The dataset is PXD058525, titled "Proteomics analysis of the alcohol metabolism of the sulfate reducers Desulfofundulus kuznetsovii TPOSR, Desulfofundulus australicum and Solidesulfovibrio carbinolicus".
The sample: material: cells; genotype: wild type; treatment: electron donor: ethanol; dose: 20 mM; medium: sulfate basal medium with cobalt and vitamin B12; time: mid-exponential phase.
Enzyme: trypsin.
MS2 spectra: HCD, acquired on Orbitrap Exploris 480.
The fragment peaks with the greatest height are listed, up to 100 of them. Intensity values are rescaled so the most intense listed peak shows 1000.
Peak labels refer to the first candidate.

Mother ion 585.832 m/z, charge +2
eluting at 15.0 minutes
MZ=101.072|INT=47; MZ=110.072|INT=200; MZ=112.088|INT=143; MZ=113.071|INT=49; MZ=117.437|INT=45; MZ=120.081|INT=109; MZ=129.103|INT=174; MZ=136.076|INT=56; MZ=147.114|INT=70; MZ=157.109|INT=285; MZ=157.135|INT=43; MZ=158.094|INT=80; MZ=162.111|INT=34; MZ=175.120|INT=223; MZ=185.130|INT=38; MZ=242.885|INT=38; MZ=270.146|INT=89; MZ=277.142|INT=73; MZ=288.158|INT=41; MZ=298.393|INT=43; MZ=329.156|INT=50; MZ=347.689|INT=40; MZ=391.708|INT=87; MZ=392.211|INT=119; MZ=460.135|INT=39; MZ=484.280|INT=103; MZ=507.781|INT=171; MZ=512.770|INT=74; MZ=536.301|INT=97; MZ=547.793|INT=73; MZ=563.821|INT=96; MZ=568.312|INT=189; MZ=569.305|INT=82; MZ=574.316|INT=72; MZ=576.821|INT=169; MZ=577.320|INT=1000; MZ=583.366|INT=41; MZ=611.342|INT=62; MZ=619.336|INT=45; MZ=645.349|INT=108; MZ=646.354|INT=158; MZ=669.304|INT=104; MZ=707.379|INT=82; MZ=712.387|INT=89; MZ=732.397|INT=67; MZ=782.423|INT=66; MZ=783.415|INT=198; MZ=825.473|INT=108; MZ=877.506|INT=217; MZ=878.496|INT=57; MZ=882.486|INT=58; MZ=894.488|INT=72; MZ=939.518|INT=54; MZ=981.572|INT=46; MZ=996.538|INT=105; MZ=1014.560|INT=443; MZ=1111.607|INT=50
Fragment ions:
| m/z | ion |
|---|---|
| 175.120 | y1 +R |
| 707.379 | y6 |
| 877.506 | y8 +GL |
| 1014.560 | y9 +H |
| 507.781 | y9 2+ |
| 611.342 | b5 |
| 712.387 | b6 +T |
| 825.473 | b7 +L |
| 939.518 | b8 +N |
| 996.538 | b9 +G |
| 157.109 | y1-H2O |
| 158.094 | y1-NH3 |
| 329.156 | y3-NH3 |
| 277.142 | b2-NH3 |
| 347.689 | b6-H2O 2+ |
| 576.821 | p-H2O 2+ |
| 577.320 | p-NH3 2+ |
| 110.072 | imm(H) |
| 112.088 | imm(R-NH3) |
| 120.081 | imm(F) |
Call: RHGLFTLNGR
Match confidence: 99%
Also possible: nothing close
Modifications: none
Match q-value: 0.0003
Protein: Small ribosomal subunit protein uS4 (rpsD, A0A4P6HSP9)
Position in protein: 121-130
Neutral mass: 1169.649 Da